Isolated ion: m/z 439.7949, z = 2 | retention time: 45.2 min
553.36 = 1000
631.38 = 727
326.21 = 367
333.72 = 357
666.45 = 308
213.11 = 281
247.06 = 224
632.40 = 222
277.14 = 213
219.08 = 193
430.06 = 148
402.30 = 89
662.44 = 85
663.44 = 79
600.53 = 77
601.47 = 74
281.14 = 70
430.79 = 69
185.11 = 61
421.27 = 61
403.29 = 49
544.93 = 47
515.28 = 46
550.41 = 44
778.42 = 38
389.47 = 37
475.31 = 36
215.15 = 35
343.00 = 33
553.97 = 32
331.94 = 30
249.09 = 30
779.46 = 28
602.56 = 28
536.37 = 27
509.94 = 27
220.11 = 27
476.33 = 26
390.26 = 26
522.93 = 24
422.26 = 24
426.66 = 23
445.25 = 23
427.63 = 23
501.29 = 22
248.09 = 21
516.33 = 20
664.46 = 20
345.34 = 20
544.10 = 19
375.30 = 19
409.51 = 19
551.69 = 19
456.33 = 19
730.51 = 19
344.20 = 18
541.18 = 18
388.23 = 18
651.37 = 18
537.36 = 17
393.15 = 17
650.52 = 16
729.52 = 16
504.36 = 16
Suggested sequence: VLLPLAPR
Probability: 0.98
Also possible: none
Mods: none | Elemental formula: C42H75N11O9 | Monoisotopic mass: 877.5749 Da | Precursor error: +0.4 ppm | Matched intensity: 44% | Measured neutral mass: 877.575 Da | Residues the ladder does not order: V1-L2, P4-R8
Fragment annotation:
553.36  y5
326.21  b3
333.72  y6(2+)
666.45  y6
213.11  b2
277.14  y5(2+)
185.11  a2

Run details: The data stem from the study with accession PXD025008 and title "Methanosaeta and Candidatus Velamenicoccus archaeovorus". Sample details: run type: fraction series; organism: Methanosaeta and Candidatus Velamenicoccus archaeovorus (enrichment culture); material: cells; medium: methanogenic medium with limonene as carbon source; extract: 10 000 S pellet (10kS cells); fraction: gel slice 10. Digestion protease: trypsin. Run on LTQ Orbitrap Velos, fragmented with CID. Fragment tolerance: 0.5 m/z.